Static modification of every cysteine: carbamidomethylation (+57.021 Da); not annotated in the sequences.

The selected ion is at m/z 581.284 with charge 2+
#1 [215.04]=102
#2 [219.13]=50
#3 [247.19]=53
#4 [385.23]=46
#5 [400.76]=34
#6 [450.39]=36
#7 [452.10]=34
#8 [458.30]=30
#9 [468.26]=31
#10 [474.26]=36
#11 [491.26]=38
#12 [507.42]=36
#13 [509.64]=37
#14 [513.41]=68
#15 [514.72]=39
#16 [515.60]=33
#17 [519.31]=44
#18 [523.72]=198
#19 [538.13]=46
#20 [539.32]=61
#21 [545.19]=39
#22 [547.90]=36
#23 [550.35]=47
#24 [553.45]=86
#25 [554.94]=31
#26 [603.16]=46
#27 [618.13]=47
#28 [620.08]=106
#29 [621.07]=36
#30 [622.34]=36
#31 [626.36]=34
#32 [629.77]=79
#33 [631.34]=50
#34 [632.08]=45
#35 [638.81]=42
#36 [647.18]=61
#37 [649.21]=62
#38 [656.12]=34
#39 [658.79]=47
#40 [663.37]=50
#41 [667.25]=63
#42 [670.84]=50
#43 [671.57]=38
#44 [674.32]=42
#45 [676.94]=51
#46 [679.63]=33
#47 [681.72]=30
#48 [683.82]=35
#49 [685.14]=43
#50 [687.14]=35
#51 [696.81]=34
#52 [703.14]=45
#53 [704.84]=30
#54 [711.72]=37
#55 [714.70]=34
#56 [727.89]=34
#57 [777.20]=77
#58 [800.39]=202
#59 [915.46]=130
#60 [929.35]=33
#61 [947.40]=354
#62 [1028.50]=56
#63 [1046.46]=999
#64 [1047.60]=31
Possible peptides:
1. MDPFSAQGIVP | 0.45
2. DMPFSAQGIVP | 0.25
Measured neutral mass: 1160.553 Da
Annotation (top candidate):
| m/z | ion |
|---|---|
| 215.04 | y2 |
| 219.13 | a2 |
| 385.23 | y4 |
| 491.26 | b4 |
| 649.21 | b6 |
| 777.20 | b7 |
| 800.39 | y8-18 |
| 915.46 | y9 |
| 929.35 | b9-18 |
| 947.40 | b9 |
| 1028.50 | b10-18 |
| 1046.46 | b10 |
| 1047.60 | b10 13C |

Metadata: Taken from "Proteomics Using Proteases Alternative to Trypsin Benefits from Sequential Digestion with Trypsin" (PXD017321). This sample is of Schizosaccharomyces pombe OY26 origin. Conditions of this sample: strain: oy26; material: whole cell lysate; extract: in-gel digest with AspN. Digestion was done with Asp-N. Fragmentation was carried out by CID, with LTQ Orbitrap Elite as the instrument. Fragments were measured at unit resolution, so match them within 0.5 m/z.